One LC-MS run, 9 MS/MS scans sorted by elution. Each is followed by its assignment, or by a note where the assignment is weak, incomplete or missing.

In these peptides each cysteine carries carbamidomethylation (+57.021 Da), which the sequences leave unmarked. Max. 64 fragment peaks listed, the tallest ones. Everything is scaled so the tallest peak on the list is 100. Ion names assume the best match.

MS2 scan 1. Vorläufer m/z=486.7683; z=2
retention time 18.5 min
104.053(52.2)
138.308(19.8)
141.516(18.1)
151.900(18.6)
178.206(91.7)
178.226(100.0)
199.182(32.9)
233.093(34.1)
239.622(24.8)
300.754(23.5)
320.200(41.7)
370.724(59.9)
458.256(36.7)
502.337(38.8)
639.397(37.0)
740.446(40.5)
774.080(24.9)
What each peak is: y3 (502.337), y4 (639.397), y4²⁺ (320.200), y5 (740.446), y5²⁺ (370.724), b2 (233.093), immonium M (104.053)
Match: MTTHLKK[GG]
ID confidence: 90%
Alternative assignments: n/a
Cleavages seen: 3 of 6

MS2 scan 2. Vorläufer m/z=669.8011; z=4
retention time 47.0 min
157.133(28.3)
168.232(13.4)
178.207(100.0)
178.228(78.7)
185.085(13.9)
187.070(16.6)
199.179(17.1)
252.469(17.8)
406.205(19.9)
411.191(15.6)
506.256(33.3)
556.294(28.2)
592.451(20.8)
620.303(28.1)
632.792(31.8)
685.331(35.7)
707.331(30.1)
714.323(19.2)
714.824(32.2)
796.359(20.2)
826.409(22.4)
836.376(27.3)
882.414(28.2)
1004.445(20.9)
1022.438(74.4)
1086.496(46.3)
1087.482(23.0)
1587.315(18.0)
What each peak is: y5 (506.256), y6 (620.303), y7 (707.331), y8 (836.376), y10 (1022.438), y11²⁺ (632.792), y12²⁺ (714.323), b5 (556.294), b6 (685.331), b10 (1086.496), b7-NH3 (796.359), b8-H2O (882.414), a2 (157.133), internal-AD (187.070), y12²⁺ M+1 (714.824)
Match: AIAHYEQSADYYK[GG]GEESNSSANK
ID confidence: 90%
Alternative assignments: n/a
Cleavages seen: 10 of 22

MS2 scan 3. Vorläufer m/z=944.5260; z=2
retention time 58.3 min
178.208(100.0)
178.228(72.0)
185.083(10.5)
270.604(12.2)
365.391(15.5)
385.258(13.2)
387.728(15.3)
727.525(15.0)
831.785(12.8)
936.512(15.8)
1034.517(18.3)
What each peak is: y3 (385.258), y8 (1034.517)
Match: K[GG]LWKALDKDQYLPR
ID confidence: 40%
Alternative assignments: KLWK[GG]ALDKDQYLPR - 15%; something unlisted - 45%
Positional isomers that this scan does not fully resolve.

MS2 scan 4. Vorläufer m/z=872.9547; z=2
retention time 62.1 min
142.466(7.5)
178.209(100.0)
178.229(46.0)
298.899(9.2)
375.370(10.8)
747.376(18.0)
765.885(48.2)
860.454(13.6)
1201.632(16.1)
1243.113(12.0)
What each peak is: y5 (747.376), y6 (860.454), y9 (1201.632), y12²⁺ (765.885)
Match: TLPTMNNLISQDK[GG]R
ID confidence: 90%
Alternative assignments: n/a
Cleavages seen: 4 of 13

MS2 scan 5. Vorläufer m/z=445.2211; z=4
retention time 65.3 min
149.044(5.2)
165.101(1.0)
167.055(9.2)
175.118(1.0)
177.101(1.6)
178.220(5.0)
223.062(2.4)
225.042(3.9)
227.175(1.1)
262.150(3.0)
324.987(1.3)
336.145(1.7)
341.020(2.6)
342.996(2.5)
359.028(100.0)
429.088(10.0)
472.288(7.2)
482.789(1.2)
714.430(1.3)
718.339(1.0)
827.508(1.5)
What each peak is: y1 (175.118), y2 (262.150), y4 (472.288), y5 (714.430), y6 (827.508), y7²⁺ (482.789)
Match: GGFCNFMHLK[GG]PISR
ID confidence: 90%
Alternative assignments: n/a
Cleavages seen: 6 of 13

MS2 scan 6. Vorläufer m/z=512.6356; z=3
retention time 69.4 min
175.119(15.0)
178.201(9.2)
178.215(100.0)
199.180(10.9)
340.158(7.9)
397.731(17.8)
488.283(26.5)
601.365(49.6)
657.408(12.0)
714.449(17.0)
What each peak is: y1 (175.119), y4 (488.283), y5 (601.365), y6 (714.449)
Match: HDTK[GG]LLILALER
ID confidence: 90%
Alternative assignments: n/a
Cleavages seen: 4 of 11

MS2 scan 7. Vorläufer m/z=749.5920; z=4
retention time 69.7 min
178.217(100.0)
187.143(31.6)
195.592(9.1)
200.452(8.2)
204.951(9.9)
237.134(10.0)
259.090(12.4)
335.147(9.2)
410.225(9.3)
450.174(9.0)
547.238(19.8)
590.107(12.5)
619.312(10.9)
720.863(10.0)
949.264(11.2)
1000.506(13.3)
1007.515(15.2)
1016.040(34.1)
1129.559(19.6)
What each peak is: y8 (1129.559), b2 (259.090), y11-NH3²⁺ (720.863)
Match: EEEEAFASSQSSQGAQSLTFSK[GG]FEEK
ID confidence: 50%
Alternative assignments: EEEEAFASSQSSQGAQSLTFSKFEEK[GG] - 10%; something unlisted - 40%
Positional isomers that this scan does not fully resolve.

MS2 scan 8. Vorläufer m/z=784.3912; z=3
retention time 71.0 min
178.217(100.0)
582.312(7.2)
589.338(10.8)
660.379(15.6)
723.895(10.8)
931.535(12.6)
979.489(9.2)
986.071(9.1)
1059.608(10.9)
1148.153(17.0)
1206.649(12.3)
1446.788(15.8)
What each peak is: y4 (589.338), y5 (660.379), y8 (931.535), y9 (1059.608), y10 (1206.649)
Match: DETGNNSVQTVFQGTLAATK[GG]R
ID confidence: 90%
Alternative assignments: n/a
Cleavages seen: 5 of 20

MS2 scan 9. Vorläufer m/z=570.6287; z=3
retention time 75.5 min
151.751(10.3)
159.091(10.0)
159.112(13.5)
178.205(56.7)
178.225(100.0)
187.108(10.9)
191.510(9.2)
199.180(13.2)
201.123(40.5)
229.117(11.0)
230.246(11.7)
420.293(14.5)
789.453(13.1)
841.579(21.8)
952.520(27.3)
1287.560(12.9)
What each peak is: y6 (789.453), y7 (952.520), b2 (229.117), a2 (201.123)
Match: DLTGELEYATK[GG]ISR
ID confidence: 60%
Alternative assignments: something unlisted - 40%

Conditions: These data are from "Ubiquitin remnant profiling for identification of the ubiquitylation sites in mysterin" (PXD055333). The sample was taken from Homo sapiens. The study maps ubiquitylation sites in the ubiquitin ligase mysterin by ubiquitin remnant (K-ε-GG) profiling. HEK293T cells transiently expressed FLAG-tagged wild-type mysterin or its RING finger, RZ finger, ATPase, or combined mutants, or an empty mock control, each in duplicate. Conditions of this sample: strain: HEK293T; material: cells; genotype: mysterin ATPase mutant (K2426A/K2775A) overexpression; extract: K-ε-GG ubiquitin remnant peptide enrichment. The proteins underwent trypsin digestion. Measured on Orbitrap Fusion Lumos (HCD).